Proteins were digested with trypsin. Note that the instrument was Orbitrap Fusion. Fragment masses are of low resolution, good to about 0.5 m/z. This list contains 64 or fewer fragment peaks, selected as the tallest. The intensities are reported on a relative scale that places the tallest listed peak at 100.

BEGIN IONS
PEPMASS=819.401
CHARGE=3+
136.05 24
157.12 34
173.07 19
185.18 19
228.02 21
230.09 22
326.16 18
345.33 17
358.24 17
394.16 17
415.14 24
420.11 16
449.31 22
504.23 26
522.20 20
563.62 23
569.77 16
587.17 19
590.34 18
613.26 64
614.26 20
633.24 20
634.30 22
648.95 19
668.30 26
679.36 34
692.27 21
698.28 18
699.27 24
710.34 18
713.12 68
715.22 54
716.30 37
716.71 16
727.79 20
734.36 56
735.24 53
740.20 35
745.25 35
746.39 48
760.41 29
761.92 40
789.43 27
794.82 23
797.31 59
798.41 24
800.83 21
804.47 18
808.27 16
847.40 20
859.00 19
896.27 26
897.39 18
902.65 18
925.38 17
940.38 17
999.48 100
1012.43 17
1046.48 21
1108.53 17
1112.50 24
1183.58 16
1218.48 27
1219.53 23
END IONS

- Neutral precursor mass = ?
  The m/z less the proton mass (1.00728), all multiplied by 3, is 2455.181 Da.

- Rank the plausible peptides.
  NDDKNQPLLSIGDAQITEGDQGK (0.99)

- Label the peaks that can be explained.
  - 230.09: b2
- 358.24: b6^2+
- 504.23: y5
- 587.17: b5
- 633.24: y6
- 698.28: b6-NH3
- 715.22: b6
- 734.36: y7
- 847.40: y8
- 925.38: b8
- 1046.48: y10
- 1108.53: b10-NH3
- 1218.48: y12
- 1219.53: y12 M+1